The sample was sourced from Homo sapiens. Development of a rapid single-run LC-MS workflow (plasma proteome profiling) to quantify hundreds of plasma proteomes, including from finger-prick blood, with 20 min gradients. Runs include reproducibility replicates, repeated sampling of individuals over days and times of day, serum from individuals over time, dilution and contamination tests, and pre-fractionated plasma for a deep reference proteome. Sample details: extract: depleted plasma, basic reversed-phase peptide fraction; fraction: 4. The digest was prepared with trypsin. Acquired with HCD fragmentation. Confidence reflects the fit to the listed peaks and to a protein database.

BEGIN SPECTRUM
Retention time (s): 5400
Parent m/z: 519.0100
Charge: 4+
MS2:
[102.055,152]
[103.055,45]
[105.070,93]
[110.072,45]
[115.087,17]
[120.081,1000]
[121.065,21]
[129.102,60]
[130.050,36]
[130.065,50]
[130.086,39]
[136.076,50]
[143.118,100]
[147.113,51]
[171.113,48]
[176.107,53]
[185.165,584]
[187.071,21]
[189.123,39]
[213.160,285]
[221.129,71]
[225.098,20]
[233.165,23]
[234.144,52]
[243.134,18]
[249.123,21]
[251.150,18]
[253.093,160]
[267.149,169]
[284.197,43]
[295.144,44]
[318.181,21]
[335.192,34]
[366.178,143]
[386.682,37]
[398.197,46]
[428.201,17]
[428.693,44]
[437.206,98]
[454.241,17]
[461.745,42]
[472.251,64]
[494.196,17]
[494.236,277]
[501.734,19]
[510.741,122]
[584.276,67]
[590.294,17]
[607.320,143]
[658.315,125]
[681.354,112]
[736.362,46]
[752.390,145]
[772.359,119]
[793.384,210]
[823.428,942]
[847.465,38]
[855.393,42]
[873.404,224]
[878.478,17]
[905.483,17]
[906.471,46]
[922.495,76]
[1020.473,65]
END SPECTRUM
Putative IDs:
* N[Deamidated]HLQLEGLFFTNGEHTSK, probability 90%
PTMs: deamidation on N1
Theoretical neutral mass: 2071.9963 Da
Precursor error: +7.0 ppm
Neutral mass: 2072.011 Da
Residues the ladder does not order: N1-H2, G13-E14
Labelled peaks: 147.11 (y1); 234.14 (y2); 335.19 (y3); 472.25 (y4); 658.32 (y6); 772.36 (y7); 386.68 (y7++); 873.40 (y8); 437.21 (y8++); 1020.47 (y9); 510.74 (y9++); 584.28 (y10++); 253.09 (b2); 366.18 (b3); 494.24 (b4); 607.32 (b5); 736.36 (b6); 793.38 (b7); 906.47 (b8); 129.10 (y1-H2O); 130.09 (y1-NH3); 454.24 (y4-H2O); 855.39 (y8-H2O); 428.20 (y8-H2O++); 428.69 (y8-NH3++); 501.73 (y9-H2O++); 590.29 (b5-NH3); 225.10 (a2); 878.48 (a8); 143.12 (int. GL-CO); 171.11 (int. GL); 187.07 (int. EG); 221.13 (int. FT-CO); 243.13 (int. LE); 249.12 (int. FT); 251.15 (int. HL); 267.15 (int. FF-CO); 295.14 (int. FF); 318.18 (int. GLF); 102.06 (imm. E); 110.07 (imm. H); 120.08 (imm. F)